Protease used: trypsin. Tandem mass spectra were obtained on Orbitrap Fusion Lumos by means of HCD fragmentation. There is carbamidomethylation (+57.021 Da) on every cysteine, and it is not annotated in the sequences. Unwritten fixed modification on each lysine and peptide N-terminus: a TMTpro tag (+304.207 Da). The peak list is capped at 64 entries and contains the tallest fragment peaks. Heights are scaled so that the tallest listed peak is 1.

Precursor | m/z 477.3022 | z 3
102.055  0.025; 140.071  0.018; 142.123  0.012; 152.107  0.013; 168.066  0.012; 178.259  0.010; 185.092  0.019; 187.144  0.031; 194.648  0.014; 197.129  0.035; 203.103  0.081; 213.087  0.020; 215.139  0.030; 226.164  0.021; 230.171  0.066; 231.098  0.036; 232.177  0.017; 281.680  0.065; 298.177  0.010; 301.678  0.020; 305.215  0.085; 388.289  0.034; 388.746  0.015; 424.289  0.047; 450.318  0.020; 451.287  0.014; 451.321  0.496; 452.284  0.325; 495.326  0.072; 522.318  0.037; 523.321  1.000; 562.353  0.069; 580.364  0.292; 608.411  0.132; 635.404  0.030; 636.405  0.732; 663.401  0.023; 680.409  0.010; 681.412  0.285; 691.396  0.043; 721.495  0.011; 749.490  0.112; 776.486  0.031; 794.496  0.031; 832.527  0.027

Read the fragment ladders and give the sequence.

The 3+ precursor ion, m/z 477.3022, has neutral mass 1428.885 Da.

In the y series, reading runs from the C-terminus and begins at water plus a proton (19.018):
y1 451.321: +432.303 = K(+304.21)
y2 580.364: +129.043 = E
y3 681.412: +101.048 = T
y4 794.496: +113.084 = L/I
Last y -> MH+ (whole peptide): 635.40 = a gap, left open

b ions in order from the N-terminus, measured from a proton (1.007):
b1 452.284: +451.277 = F with the terminal +304.21
b2 523.321: +71.037 = A
b3 636.405: +113.084 = L/I
b4 749.490: +113.085 = L/I
Going from the last b ion to the whole peptide (MH+ minus water): 662.39 = a gap, left open

The peptide that matches is FAILTEK, with a calculated mass of 1428.884 Da. These steps cannot tell L from I.

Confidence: confident
Fragment ions: {"102.055": "immonium E", "187.144": "int LT-CO", "197.129": "int LT-H2O", "203.103": "int TE-CO", "213.087": "int TE-H2O", "215.139": "int LT", "226.164": "y1^2", "231.098": "int TE", "281.680": "y2-H2O^2", "305.215": "whole tag", "388.746": "y4-H2O^2", "424.289": "a1", "451.321": "y1", "452.284": "b1", "495.326": "a2", "523.321": "b2", "562.353": "y2-H2O", "580.364": "y2", "608.411": "a3", "636.405": "b3", "663.401": "y3-H2O", "681.412": "y3", "721.495": "a4", "749.490": "b4", "776.486": "y4-H2O", "794.496": "y4", "832.527": "b5-H2O"}